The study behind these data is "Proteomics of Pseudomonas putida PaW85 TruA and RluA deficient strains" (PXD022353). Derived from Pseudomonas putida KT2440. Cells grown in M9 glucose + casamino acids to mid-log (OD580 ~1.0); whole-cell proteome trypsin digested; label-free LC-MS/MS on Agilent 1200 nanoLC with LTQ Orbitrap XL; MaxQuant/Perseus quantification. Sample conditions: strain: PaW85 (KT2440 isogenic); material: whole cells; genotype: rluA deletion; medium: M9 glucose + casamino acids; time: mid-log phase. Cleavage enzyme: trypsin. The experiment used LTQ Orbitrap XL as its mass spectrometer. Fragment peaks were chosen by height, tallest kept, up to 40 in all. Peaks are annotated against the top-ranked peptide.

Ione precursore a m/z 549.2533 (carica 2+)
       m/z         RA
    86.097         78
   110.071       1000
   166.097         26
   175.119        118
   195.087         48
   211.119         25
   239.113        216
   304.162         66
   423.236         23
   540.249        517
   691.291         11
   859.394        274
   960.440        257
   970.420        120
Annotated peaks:
y1 +R	175.119
y3 +TF	423.236
y7	859.394
y8 +T	960.440
b2 +HT	239.113
a2	211.119
prec-H2O²⁺	540.249
immonium H	110.071
Hits:
- HTGSYETFR - very high, 99%
Explained intensity: 87% | Backbone bonds with an ion: 4 of 8 | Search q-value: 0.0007 | Source protein: Transcription termination/antitermination protein NusA (nusA, Q88DV6) | Protein positions: 52-60 | Observed mass: 1096.492 Da | Stretches of unproven order: G3-E6, T7-F8